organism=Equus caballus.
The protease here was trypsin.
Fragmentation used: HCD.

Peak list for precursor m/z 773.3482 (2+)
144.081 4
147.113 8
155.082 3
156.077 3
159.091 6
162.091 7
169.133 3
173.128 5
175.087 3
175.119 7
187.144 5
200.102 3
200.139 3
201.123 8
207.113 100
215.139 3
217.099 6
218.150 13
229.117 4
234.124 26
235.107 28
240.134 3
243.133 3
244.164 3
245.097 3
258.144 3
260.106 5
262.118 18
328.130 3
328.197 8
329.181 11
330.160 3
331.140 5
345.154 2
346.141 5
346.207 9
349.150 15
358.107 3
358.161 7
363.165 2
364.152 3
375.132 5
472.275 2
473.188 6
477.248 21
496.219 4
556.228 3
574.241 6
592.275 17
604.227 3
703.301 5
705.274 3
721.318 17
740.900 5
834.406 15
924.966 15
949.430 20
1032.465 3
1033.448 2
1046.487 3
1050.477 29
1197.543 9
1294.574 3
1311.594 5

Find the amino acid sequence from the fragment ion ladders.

Precursor m/z 773.3482, charge 2+, neutral mass 1544.682 Da.

Series: y; read from: C-terminus; start: water plus a proton (19.018):
y1 147.113: +128.095 = K
y2 218.150: +71.037 = A
y3 346.207: +128.057 = Q
y4 477.248: +131.041 = M
y5 592.275: +115.027 = D
y6 721.318: +129.043 = E
y7 834.406: +113.088 = L/I
y8 949.430: +115.024 = D
y9 1050.477: +101.047 = T
y10 1197.543: +147.066 = F
y11 1311.594: +114.051 = N
From the last y ion to the whole peptide (MH+): 234.10 = perhaps A + Y, or F + S, or H + P (order unknown)

Starting from a proton (1.007), the b series reads from the N-terminus:
b2 235.107: +234.100 = perhaps A + Y, or F + S, or H + P (order unknown)
b3 349.150: +114.043 = N
b4 496.219: +147.069 = F

Together the steps give [gap 234.100]NFTDLEDMQAK, with each open stretch written as its mass. Read L as L or I.

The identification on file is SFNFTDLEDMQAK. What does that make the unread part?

Gap 234.100 -> SF (234.100)
The whole peptide comes to 1544.682 Da, against 1544.682 measured.

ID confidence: 0.99
Annotated peaks:
mz,ion
147.113,y1
200.102,internal QA
200.139,y2-H2O
201.123,y2-NH3
207.113,a2
215.139,internal LE-CO
217.099,b2-H2O
218.150,y2
229.117,internal DL
234.124,internal FN-CO
235.107,b2
243.133,internal LE
260.106,internal MQ
262.118,internal FN
328.197,y3-H2O
329.181,y3-NH3
331.140,b3-H2O
345.154,internal NFT-H2O
346.141,internal FTD-H2O
346.207,y3
349.150,b3
358.161,internal DLE
363.165,internal NFT
364.152,internal FTD
375.132,internal DMQ
473.188,internal DLED
477.248,y4
496.219,b4
592.275,y5
703.301,y6-H2O
721.318,y6
834.406,y7
949.430,y8
1032.465,y9-H2O
1033.448,y9-NH3
1050.477,y9
1197.543,y10
1311.594,y11